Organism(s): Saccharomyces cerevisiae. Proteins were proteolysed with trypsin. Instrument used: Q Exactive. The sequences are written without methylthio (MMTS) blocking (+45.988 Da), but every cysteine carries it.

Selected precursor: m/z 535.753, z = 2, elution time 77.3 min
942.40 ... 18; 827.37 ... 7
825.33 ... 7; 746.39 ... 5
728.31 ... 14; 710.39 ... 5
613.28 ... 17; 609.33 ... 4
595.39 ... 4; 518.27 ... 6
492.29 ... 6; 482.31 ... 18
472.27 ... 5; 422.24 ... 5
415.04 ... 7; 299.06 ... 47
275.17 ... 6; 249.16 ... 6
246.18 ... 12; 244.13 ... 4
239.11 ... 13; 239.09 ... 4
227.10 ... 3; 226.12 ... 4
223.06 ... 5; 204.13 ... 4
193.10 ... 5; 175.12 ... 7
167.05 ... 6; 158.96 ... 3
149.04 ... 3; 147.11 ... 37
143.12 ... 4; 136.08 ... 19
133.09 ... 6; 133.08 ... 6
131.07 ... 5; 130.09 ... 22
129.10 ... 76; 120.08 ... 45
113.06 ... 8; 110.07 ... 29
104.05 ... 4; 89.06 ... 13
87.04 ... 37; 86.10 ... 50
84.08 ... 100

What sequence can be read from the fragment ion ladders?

With a charge of 2+, the precursor at m/z 535.753 amounts to 1069.491 Da as a neutral molecule.

The y series goes from the C-terminus, and its starting value is water plus a proton (19.018):
y1 147.11: +128.09 = K
y2 246.18: +99.07 = V
y? 613.28: +367.10 = a stretch that the mass alone does not identify
y? 728.31: +115.03 = D
y? 827.37: +99.06 = V
y? 942.40: +115.03 = D
What remains between the final y ion and the whole peptide (MH+)? 128.10 = K

b series (read from the N-terminus; start 1.007, a proton):
b2 244.13: +243.12 = a mass that would fit D + K, or R + S
b? 825.33: +581.20 = a stretch that the mass alone does not identify
What remains between the final b ion and the whole peptide (MH+, less water)? 227.16 = a mass that would fit A + R, or K + V

Sequence with mass gaps: KDVD<367.10>VK.

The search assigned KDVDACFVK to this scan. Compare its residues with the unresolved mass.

The gap of 367.10 is AC(mmts)F, calculated 367.102.
The peptide's calculated mass is 1069.494 Da.

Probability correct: 99%
Annotation: K-NH3 immonium = 84.08, F immonium = 120.08, y1-H2O = 129.10, y1-NH3 = 130.09, y1 = 147.11, b2-H2O = 226.12, b2-NH3 = 227.10, b2 = 244.13, y2 = 246.18, y5 = 613.28, y6 = 728.31, b7 = 825.33, y7 = 827.37, y8 = 942.40